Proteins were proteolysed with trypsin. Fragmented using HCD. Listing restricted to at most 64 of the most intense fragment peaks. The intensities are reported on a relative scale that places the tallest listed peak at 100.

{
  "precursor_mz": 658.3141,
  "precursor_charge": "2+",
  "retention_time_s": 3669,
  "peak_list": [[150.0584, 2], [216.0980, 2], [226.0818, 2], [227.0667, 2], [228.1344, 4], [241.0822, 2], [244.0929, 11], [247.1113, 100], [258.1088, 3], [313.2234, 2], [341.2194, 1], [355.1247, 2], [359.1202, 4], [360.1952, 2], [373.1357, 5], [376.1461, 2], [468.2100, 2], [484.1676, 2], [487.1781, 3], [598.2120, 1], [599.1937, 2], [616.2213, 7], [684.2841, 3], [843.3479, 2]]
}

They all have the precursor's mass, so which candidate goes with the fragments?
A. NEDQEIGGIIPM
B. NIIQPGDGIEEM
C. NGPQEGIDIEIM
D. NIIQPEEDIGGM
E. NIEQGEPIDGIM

Result: A, NEDQEIGGIIPM.

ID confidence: 99%
Explained peaks:
- y1, 150.0584
- a2, 216.0980
- b2-H2O, 226.0818
- b2-NH3, 227.0667
- IGG internal, 228.1344
- b2, 244.0929
- y2, 247.1113
- QE internal, 258.1088
- IGGI internal, 341.2194
- EDQ-H2O internal, 355.1247
- b3, 359.1202
- y3, 360.1952
- EDQ internal, 373.1357
- b4, 487.1781
- b5-H2O, 598.2120
- b5-NH3, 599.1937
- b5, 616.2213
- b8, 843.3479